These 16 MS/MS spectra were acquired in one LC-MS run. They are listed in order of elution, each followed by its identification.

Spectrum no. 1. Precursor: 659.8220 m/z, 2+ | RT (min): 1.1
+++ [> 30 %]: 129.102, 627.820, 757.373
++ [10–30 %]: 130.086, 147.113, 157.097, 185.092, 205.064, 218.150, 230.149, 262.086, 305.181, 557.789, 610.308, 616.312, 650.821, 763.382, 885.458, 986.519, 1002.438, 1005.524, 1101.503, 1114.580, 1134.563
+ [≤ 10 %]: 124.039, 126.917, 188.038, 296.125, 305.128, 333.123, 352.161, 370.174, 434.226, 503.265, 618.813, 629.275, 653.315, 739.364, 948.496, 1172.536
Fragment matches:
| m/z | ion |
|---|---|
| 627.820 | prec-CH4SO++ |
| 757.373 | y7+ |
| 129.102 | y1-H2O+ |
| 147.113 | y1+ |
| 650.821 | prec-H2O++ |
| 986.519 | y9+ |
| 1114.580 | y11+ |
| 230.149 | y2-H2O+ |
| 262.086 | b3+ |
| 557.789 | y11++ |
| 885.458 | y8+ |
| 205.064 | b2+ |
| 305.181 | y3+ |
| 130.086 | y1-NH3+ |
| 1172.536 | b12+ |
| 370.174 | b8-NH3++ |
| 739.364 | y7-H2O+ |
| 333.123 | b4+ |
| 434.226 | y4+ |
| 305.128 | a4+ |
Putative peptide: GM[+15.9949]GATKPPEEGTK
Confidence in the match: 0.99
Error: +4.5 ppm
Order taken from the database: G1-M2, P7-E9, G11-T12

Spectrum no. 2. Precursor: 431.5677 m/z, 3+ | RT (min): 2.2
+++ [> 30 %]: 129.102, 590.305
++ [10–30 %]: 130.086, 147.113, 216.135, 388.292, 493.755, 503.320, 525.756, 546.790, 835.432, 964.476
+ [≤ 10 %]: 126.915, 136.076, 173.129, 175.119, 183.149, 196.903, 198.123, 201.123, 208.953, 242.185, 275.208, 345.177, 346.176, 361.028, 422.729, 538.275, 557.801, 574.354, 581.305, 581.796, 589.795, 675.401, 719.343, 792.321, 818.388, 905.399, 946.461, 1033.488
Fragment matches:
| m/z | ion |
|---|---|
| 129.102 | y1-H2O+ |
| 590.305 | y10++ |
| 964.476 | y8+ |
| 147.113 | y1+ |
| 388.292 | y3+ |
| 503.320 | y4+ |
| 216.135 | internal SK |
| 130.086 | y1-NH3+ |
| 835.432 | y7+ |
| 546.790 | y9++ |
| 275.208 | y2+ |
| 574.354 | y5+ |
| 173.129 | a2+ |
| 905.399 | b8+ |
| 581.305 | y10-H2O++ |
| 242.185 | internal IK |
| 201.123 | b2+ |
| 675.401 | y6+ |
| 345.177 | internal SKE |
| 581.796 | y10-NH3++ |
| 946.461 | y8-H2O+ |
| 198.123 | internal SK-H2O |
| 538.275 | y9-NH3++ |
| 719.343 | b6+ |
Putative peptide: LSKEC[+57.0215]TADIKK
Confidence in the match: 0.99
Error: +0.5 ppm
Order taken from the database: none

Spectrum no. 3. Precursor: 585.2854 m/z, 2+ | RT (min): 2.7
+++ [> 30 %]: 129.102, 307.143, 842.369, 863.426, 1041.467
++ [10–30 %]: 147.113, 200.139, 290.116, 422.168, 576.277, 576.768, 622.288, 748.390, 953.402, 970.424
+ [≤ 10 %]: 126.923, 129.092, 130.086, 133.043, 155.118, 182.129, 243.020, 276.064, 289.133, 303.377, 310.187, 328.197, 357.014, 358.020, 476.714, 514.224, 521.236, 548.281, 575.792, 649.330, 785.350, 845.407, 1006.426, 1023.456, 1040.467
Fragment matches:
| m/z | ion |
|---|---|
| 307.143 | y2+ |
| 129.102 | y1-H2O+ |
| 863.426 | b8+ |
| 1041.467 | y9+ |
| 842.369 | y7+ |
| 953.402 | y8-NH3+ |
| 422.168 | y3+ |
| 576.768 | prec-NH3++ |
| 970.424 | y8+ |
| 147.113 | y1+ |
| 622.288 | y5+ |
| 748.390 | b7+ |
| 576.277 | prec-H2O++ |
| 200.139 | b2+ |
| 290.116 | y2-NH3+ |
| 521.236 | y4+ |
| 133.043 | immonium C(cam) |
| 1023.456 | b9+ |
| 289.133 | y2-H2O+ |
| 130.086 | y1-NH3+ |
| 785.350 | y6+ |
| 548.281 | b5+ |
| 310.187 | b3-H2O+ |
| 328.197 | b3+ |
| 476.714 | y8-H2O++ |
| 845.407 | b8-H2O+ |
| 1006.426 | b9-NH3+ |
| 649.330 | b6+ |
| 276.064 | internal DC[+57.0215] |
| 182.129 | b2-H2O+ |
Putative peptide: KAQGYTVDC[+57.0215]K
Confidence in the match: 0.99
Error: +1.4 ppm
Order taken from the database: none

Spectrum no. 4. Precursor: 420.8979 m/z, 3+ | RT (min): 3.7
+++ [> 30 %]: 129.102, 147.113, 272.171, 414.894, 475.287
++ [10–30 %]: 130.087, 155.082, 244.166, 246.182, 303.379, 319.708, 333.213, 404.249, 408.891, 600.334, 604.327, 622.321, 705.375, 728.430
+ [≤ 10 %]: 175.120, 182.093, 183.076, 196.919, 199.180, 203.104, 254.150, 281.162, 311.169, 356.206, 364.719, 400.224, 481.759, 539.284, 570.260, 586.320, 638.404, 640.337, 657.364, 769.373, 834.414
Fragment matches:
| m/z | ion |
|---|---|
| 129.102 | y1-H2O+ |
| 414.894 | prec-H2O+++ |
| 475.287 | y5+ |
| 147.113 | y1+ |
| 130.087 | y1-NH3+ |
| 404.249 | y4+ |
| 333.213 | y3+ |
| 604.327 | y6+ |
| 246.182 | y2+ |
| 705.375 | y7+ |
| 481.759 | y9++ |
| 834.414 | y8+ |
| 182.093 | b2-H2O+ |
| 640.337 | b6-NH3+ |
| 586.320 | y6-H2O+ |
| 539.284 | b5-NH3+ |
| 657.364 | b6+ |
| 769.373 | b7-NH3+ |
| 281.162 | b3-H2O+ |
| 183.076 | b2-NH3+ |
Putative peptide: QAVKETEAASVK
Confidence in the match: 0.99
Error: -0.2 ppm
Order taken from the database: Q1-V3

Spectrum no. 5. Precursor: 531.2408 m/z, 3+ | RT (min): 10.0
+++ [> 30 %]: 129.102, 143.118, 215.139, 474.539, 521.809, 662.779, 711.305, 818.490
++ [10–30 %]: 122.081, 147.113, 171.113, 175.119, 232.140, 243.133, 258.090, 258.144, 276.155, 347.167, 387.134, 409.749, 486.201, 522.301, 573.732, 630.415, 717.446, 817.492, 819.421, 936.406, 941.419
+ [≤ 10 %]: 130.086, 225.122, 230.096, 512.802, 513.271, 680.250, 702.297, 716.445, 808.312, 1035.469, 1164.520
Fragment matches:
| m/z | ion |
|---|---|
| 711.305 | y11++ |
| 143.118 | a2+ |
| 129.102 | y1-H2O+ |
| 474.539 | y11+++ |
| 662.779 | y10++ |
| 258.144 | y2-H2O+ |
| 276.155 | y2+ |
| 171.113 | b2+ |
| 387.134 | internal PC[+57.0215]E |
| 147.113 | y1+ |
| 486.201 | internal PC[+57.0215]EV |
| 258.090 | internal PC[+57.0215] |
| 936.406 | y7+ |
| 808.312 | y6+ |
| 1164.520 | y9+ |
| 1035.469 | y8+ |
| 230.096 | internal PC[+57.0215]-CO |
| 702.297 | y11-H2O++ |
| 130.086 | y1-NH3+ |
| 680.250 | y5+ |
Putative peptide: GIPC[+57.0215]EVKQEC[+57.0215]DEK
Confidence in the match: 0.99
Error: -0.8 ppm
Order taken from the database: G1-I2, E9-D11

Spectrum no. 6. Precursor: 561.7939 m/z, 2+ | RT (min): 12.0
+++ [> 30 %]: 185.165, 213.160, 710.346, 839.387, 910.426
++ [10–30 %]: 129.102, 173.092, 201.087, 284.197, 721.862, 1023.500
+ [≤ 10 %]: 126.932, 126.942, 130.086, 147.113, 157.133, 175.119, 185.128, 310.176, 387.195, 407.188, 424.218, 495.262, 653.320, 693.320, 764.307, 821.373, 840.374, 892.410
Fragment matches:
| m/z | ion |
|---|---|
| 910.426 | y9+ |
| 185.165 | a2+ |
| 710.346 | y7+ |
| 213.160 | b2+ |
| 839.387 | y8+ |
| 129.102 | y1-H2O+ |
| 201.087 | internal AE |
| 284.197 | b3+ |
| 173.092 | internal TA |
| 1023.500 | y10+ |
| 424.218 | y3+ |
| 157.133 | internal LA-CO |
| 821.373 | y8-H2O+ |
| 653.320 | y6+ |
| 185.128 | internal LA |
| 147.113 | y1+ |
| 495.262 | y4+ |
| 310.176 | y2+ |
| 892.410 | y9-H2O+ |
| 407.188 | y3-NH3+ |
| 693.320 | y7-NH3+ |
| 130.086 | y1-NH3+ |
Putative peptide: VLAEGGTANYK
Confidence in the match: 0.99
Error: +1.4 ppm
Order taken from the database: G6-T7

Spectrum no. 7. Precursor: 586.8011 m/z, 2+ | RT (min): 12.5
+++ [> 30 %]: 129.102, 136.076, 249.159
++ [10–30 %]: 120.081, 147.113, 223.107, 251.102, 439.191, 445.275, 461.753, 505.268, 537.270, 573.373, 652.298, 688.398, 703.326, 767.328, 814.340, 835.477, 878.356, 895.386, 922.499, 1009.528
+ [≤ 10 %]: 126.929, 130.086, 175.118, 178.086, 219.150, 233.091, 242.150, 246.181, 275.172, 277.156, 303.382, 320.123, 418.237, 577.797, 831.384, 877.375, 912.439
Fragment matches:
| m/z | ion |
|---|---|
| 136.076 | immonium Y |
| 129.102 | y1-H2O+ |
| 922.499 | y9+ |
| 505.268 | y10++ |
| 461.753 | y9++ |
| 767.328 | b7-H2O+ |
| 223.107 | a2+ |
| 147.113 | y1+ |
| 1009.528 | y10+ |
| 688.398 | y7+ |
| 120.081 | immonium F |
| 251.102 | b2+ |
| 445.275 | y5+ |
| 573.373 | y6+ |
| 130.086 | y1-NH3+ |
| 233.091 | b2-H2O+ |
| 320.123 | b3-H2O+ |
| 275.172 | y3+ |
| 577.797 | prec-H2O++ |
| 242.150 | internal IGA |
| 418.237 | y8++ |
Putative peptide: YSSFDKGIGAK
Confidence in the match: 0.99
Error: +0.3 ppm
Order taken from the database: G7-I8, G9-A10

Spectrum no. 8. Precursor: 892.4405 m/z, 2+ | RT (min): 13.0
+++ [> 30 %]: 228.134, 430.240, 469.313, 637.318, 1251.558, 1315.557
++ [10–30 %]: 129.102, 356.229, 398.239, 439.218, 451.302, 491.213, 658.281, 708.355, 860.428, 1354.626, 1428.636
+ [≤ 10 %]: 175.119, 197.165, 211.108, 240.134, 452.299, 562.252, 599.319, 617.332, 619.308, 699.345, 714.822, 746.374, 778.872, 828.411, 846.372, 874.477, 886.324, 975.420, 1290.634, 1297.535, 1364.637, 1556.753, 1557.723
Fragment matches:
| m/z | ion |
|---|---|
| 430.240 | y4+ |
| 1315.557 | y12+ |
| 469.313 | b4+ |
| 228.134 | b2+ |
| 1251.558 | y12-CH4SO+ |
| 451.302 | b4-H2O+ |
| 356.229 | b3+ |
| 658.281 | y12++ |
| 1354.626 | b12+ |
| 1428.636 | y13+ |
| 778.872 | y14++ |
| 211.108 | b2-NH3+ |
| 975.420 | y9+ |
| 1364.637 | y13-CH4SO+ |
| 699.345 | y7+ |
| 1290.634 | b12-CH4SO+ |
| 714.822 | y13++ |
| 175.119 | y1+ |
| 846.372 | y8+ |
| 1297.535 | y12-H2O+ |
Putative peptide: VQKLPQDEM[+15.9949]GPDPSAR
Confidence in the match: 0.99
Error: +5.3 ppm
Order taken from the database: V1-Q2, P5-D7, G10-D12, P13-A15

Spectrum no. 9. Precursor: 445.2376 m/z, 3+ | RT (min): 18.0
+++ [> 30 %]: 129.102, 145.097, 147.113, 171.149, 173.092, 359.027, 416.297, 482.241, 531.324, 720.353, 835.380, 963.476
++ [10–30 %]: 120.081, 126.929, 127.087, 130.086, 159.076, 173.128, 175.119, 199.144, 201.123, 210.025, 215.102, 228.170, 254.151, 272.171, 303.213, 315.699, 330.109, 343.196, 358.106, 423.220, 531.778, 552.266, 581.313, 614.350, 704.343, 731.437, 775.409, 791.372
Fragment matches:
| m/z | ion |
|---|---|
| 531.324 | y4+ |
| 145.097 | a2+ |
| 416.297 | y3+ |
| 173.092 | b2+ |
| 531.778 | y8++ |
| 175.119 | y1+ |
| 581.313 | y9++ |
| 254.151 | b3-H2O+ |
Putative peptide: TAVQEHHDKLR
Confidence in the match: 0.99
Error: +0.8 ppm
Order taken from the database: T1-A2, Q4-H7, K9-L10

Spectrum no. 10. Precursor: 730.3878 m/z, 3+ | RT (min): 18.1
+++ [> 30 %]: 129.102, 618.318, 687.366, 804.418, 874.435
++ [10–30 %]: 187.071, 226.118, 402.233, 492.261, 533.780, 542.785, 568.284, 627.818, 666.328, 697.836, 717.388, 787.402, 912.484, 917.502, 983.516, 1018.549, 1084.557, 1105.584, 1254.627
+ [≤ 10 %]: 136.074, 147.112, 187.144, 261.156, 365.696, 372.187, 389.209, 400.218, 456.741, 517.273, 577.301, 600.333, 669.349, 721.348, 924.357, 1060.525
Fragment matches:
| m/z | ion |
|---|---|
| 804.418 | y7+ |
| 618.318 | y5+ |
| 687.366 | b6+ |
| 129.102 | y1-H2O+ |
| 917.502 | y8+ |
| 787.402 | y7-NH3+ |
| 717.388 | y6+ |
| 983.516 | b9+ |
| 492.261 | b9++ |
| 226.118 | internal PQ |
| 1018.549 | y9+ |
| 912.484 | b8+ |
| 1105.584 | y10+ |
| 542.785 | b10++ |
| 1254.627 | b12-H2O+ |
| 533.780 | b10-H2O++ |
| 1084.557 | b10+ |
| 627.818 | b12-H2O++ |
| 456.741 | b8++ |
| 261.156 | y2+ |
| 577.301 | b11-H2O++ |
| 389.209 | y3+ |
| 600.333 | b5+ |
| 669.349 | b6-H2O+ |
| 517.273 | y4+ |
| 372.187 | y3-NH3+ |
| 147.112 | y1+ |
Putative peptide: KLEQTSPQATSTISVTQQNK
Confidence in the match: 0.99
Error: +3.7 ppm
Order taken from the database: K1-T5, P7-Q8

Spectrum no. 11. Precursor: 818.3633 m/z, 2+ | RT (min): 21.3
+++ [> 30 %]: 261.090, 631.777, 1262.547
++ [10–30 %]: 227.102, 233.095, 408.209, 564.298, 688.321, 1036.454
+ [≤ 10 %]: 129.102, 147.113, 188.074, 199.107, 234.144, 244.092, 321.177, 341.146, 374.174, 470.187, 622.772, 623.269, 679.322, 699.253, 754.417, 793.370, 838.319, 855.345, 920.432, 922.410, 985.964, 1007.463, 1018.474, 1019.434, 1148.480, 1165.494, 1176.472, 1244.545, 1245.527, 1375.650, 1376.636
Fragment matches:
| m/z | ion |
|---|---|
| 261.090 | b2+ |
| 1262.547 | y12+ |
| 631.777 | y12++ |
| 233.095 | a2+ |
| 1036.454 | y10+ |
| 564.298 | y6+ |
| 408.209 | y4+ |
| 227.102 | internal PE |
| 688.321 | y13++ |
| 793.370 | y8+ |
| 374.174 | b3+ |
| 1165.494 | y11+ |
| 199.107 | internal PE-CO |
| 623.269 | y12-NH3++ |
| 922.410 | y9+ |
| 1245.527 | y12-NH3+ |
| 679.322 | y7+ |
| 129.102 | y1-H2O+ |
| 341.146 | internal PEN |
| 234.144 | y2+ |
| 1244.545 | y12-H2O+ |
| 622.772 | y12-H2O++ |
| 699.253 | internal PENEND |
| 321.177 | y3+ |
| 470.187 | internal PENE |
| 147.113 | y1+ |
| 1019.434 | y10-NH3+ |
| 1148.480 | y11-NH3+ |
| 244.092 | internal EN |
Putative peptide: MEIPENENDGVSSSK
Confidence in the match: 0.99
Error: +1.6 ppm
Order taken from the database: M1-E2, G10-V11

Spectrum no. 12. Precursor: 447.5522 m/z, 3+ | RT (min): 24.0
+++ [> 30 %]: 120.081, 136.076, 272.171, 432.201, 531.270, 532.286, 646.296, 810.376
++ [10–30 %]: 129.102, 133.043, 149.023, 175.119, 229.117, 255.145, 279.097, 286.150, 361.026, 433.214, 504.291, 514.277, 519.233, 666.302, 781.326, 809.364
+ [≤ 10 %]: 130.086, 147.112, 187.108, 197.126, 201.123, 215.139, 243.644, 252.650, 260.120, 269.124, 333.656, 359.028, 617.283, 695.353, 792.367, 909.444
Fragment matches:
| m/z | ion |
|---|---|
| 136.076 | immonium Y |
| 810.376 | b6+ |
| 432.201 | y3+ |
| 532.286 | b4+ |
| 646.296 | y5+ |
| 531.270 | y4+ |
| 272.171 | y2+ |
| 120.081 | immonium F |
| 504.291 | a4+ |
| 175.119 | y1+ |
| 433.214 | b3+ |
| 514.277 | b4-H2O+ |
| 279.097 | internal YD |
| 255.145 | y2-NH3+ |
| 286.150 | b2+ |
| 133.043 | immonium C(cam) |
| 809.364 | y6+ |
| 695.353 | b5+ |
| 269.124 | b2-NH3+ |
| 792.367 | b6-H2O+ |
| 909.444 | b7+ |
Putative peptide: ERFVYDVC[+57.0215]PR
Confidence in the match: 0.99
Error: +0.3 ppm
Order taken from the database: E1-R2

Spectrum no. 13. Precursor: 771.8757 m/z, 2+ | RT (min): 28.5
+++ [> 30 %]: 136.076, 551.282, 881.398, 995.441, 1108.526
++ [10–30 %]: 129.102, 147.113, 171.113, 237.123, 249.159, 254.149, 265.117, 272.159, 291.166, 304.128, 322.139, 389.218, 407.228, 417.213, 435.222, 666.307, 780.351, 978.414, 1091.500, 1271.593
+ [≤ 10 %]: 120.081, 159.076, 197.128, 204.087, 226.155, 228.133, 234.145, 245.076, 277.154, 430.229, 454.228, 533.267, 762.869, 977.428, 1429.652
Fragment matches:
| m/z | ion |
|---|---|
| 551.282 | y5+ |
| 995.441 | y9+ |
| 1108.526 | y10+ |
| 881.398 | y8+ |
| 136.076 | immonium Y |
| 272.159 | b3+ |
| 304.128 | internal GTY-H2O |
| 780.351 | y7+ |
| 435.222 | b4+ |
| 978.414 | y9-NH3+ |
| 237.123 | internal TY-CO |
| 254.149 | b3-H2O+ |
| 291.166 | y3+ |
| 1271.593 | y11+ |
| 407.228 | a4+ |
| 129.102 | y1-H2O+ |
| 265.117 | internal TY |
| 417.213 | b4-H2O+ |
| 171.113 | b2+ |
| 666.307 | y6+ |
| 249.159 | internal YL-CO |
| 322.139 | internal GTY |
| 1091.500 | y10-NH3+ |
| 147.113 | y1+ |
| 977.428 | y9-H2O+ |
| 277.154 | internal YL |
| 1429.652 | y13+ |
| 228.133 | internal LN |
| 762.869 | prec-H2O++ |
| 533.267 | y5-H2O+ |
| 454.228 | y4+ |
| 159.076 | internal GT |
| 234.145 | y2+ |
Putative peptide: IGTYLNTNDPYGSK
Confidence in the match: 0.99
Error: +0.4 ppm
Order taken from the database: none

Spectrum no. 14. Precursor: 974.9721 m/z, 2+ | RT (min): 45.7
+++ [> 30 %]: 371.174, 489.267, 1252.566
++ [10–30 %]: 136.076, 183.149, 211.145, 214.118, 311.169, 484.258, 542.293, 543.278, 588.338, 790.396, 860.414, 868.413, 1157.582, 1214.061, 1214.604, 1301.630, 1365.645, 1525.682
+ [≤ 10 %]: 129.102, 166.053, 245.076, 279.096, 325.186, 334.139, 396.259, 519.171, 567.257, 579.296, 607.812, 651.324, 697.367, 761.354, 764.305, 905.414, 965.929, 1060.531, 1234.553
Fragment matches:
| m/z | ion |
|---|---|
| 1252.566 | y12+ |
| 489.267 | y5+ |
| 371.174 | internal PIC[+57.0215] |
| 183.149 | internal PI-CO |
| 214.118 | b2+ |
| 1525.682 | y14+ |
| 136.076 | immonium Y |
| 1365.645 | y13+ |
| 484.258 | internal PIC[+57.0215]L |
| 868.413 | y16++ |
| 790.396 | y8+ |
| 588.338 | y6+ |
| 311.169 | b3+ |
| 211.145 | internal PI |
| 697.367 | b6+ |
| 129.102 | y1-H2O+ |
| 279.096 | internal YD |
| 905.414 | y9+ |
| 1234.553 | y12-H2O+ |
| 325.186 | internal NPI |
| 567.257 | b5-NH3+ |
Putative peptide: VNPIC[+57.0215]LPSYDSDVPTGSK
Confidence in the match: 0.99
Error: +2.5 ppm
Order taken from the database: V1-N2, P7-Y9, S11-D12, P14-K18

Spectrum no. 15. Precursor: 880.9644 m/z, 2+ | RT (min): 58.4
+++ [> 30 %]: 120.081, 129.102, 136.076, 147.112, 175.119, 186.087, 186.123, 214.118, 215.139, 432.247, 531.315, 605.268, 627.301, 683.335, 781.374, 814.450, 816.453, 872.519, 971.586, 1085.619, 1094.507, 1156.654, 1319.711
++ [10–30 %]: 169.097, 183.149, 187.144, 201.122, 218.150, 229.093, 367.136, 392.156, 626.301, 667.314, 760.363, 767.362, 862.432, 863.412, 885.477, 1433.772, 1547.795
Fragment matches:
| m/z | ion |
|---|---|
| 1156.654 | y11+ |
| 186.123 | a2+ |
| 129.102 | y1-H2O+ |
| 1085.619 | y10+ |
| 136.076 | immonium Y |
| 214.118 | b2+ |
| 872.519 | y8+ |
| 147.112 | y1+ |
| 1319.711 | y12+ |
| 531.315 | y5+ |
| 186.087 | internal AN |
| 432.247 | y4+ |
| 605.268 | b5+ |
| 971.586 | y9+ |
| 229.093 | internal NN |
| 218.150 | y2+ |
| 1433.772 | y13+ |
| 201.122 | y2-NH3+ |
| 392.156 | internal NNY |
| 1547.795 | y14+ |
Putative peptide: NVNNYANVDLIVDVAK
Confidence in the match: 0.99
Error: +2.1 ppm
Order taken from the database: N1-V2, D9-I11, D13-V14

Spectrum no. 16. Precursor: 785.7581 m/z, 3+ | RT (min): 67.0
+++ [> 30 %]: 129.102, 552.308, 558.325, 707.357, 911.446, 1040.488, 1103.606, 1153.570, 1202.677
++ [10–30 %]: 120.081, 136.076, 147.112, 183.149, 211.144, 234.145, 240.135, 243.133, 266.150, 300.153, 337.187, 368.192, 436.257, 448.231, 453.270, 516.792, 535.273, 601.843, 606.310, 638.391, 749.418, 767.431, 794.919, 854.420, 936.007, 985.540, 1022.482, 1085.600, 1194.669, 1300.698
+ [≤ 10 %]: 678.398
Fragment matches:
| m/z | ion |
|---|---|
| 129.102 | y1-H2O+ |
| 558.325 | y5+ |
| 936.007 | y18++ |
| 985.540 | y19++ |
| 1300.698 | y12+ |
| 147.112 | y1+ |
| 1085.600 | y21++ |
| 368.192 | b5-H2O+ |
Putative peptide: GAGSIVSAGELLGTLDLKDPSQVK
Confidence in the match: 0.90
Error: -7.1 ppm
Order taken from the database: G1-G3, S4-I5, S7-L12, G13-D19, P20-V23

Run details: Enzyme used for proteolysis: trypsin. The fragments were produced by HCD.